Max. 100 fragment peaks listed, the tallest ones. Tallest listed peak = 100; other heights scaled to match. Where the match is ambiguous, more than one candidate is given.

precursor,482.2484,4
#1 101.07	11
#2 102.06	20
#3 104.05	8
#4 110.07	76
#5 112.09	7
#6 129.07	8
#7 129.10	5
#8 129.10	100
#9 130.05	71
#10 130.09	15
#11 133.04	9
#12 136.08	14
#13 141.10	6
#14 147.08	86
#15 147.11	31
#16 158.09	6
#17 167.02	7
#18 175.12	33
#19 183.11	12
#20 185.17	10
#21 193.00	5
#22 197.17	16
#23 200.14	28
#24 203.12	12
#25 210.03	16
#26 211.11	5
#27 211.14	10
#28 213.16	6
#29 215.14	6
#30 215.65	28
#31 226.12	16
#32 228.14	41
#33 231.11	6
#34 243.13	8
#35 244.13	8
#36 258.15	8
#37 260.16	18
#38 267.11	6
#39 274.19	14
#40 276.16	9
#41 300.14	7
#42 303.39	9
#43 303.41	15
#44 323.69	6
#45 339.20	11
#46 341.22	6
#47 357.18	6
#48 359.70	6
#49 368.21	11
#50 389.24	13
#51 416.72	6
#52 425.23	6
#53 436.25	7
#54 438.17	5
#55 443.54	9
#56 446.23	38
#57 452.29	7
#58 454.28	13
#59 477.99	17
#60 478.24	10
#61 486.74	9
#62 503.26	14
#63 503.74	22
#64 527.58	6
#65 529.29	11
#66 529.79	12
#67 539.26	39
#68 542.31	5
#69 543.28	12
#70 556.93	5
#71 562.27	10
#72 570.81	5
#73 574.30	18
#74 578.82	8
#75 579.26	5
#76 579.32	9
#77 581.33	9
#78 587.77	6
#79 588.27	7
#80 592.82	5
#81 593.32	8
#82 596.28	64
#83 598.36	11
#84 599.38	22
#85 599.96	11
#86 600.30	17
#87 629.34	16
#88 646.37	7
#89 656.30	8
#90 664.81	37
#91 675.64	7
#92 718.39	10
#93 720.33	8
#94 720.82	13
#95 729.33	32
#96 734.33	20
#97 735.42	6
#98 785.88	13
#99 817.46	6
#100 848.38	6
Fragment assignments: 175.12 y1 +R | 215.65 y3²⁺ +VR | 646.37 y5 +SE | 323.69 y5²⁺ | 446.23 y7²⁺ +NM | 503.74 y8²⁺ +D | 539.26 y9²⁺ +A | 596.28 y10²⁺ +N | 664.81 y11²⁺ +H | 443.54 y11³⁺ | 729.33 y12²⁺ +E | 785.88 y13²⁺ +I | 562.27 y14³⁺ +N | 599.96 y15³⁺ +L | 598.36 b5 | 735.42 b6 +H | 368.21 b6²⁺ | 425.23 b7²⁺ +N | 158.09 y1-NH3 | 542.31 y4-NH3 | 629.34 y5-NH3 | 587.77 y10-NH3²⁺ | 656.30 y11-NH3²⁺ | 720.33 y12-H2O²⁺ | 720.82 y12-NH3²⁺ | 339.20 b3-NH3 | 452.29 b4-NH3 | 581.33 b5-NH3 | 718.39 b6-NH3 | 359.70 b6-NH3²⁺ | 416.72 b7-NH3²⁺ | 477.99 precursor-NH3⁴⁺ | 341.22 internal LNI | 357.18 internal NIE | 438.17 internal HNAD | 102.06 immonium E | 104.05 immonium M | 110.07 immonium H | 112.09 immonium R-NH3 | 478.24 precursor-NH3⁴⁺ 13C | 588.27 y10-NH3²⁺ 13C | 600.30 y15³⁺ 13C
Proposed sequence: KLNIEHNADNMSEVRR
Est. probability: 99%
Modifications: none | Molecular formula: C78H132N28O27S | Calculated monoisotopic mass: 1924.9537 Da | Explained intensity: 44% | Backbone bonds with an ion: 12 of 15 | Protein: GM14286p (Pdp, Q9W3Q1) | Residues: 245-260 | Protein's organism: Drosophila melanogaster | Measured neutral mass: 1924.964 Da | Stretches of unproven order: N10-M11, S12-E13, V14-R15

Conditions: Sample origin: Drosophila melanogaster. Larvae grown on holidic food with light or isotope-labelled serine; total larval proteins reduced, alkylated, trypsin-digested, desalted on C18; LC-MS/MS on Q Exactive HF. Proteins were cut into peptides with trypsin. Fragment ions were generated by HCD.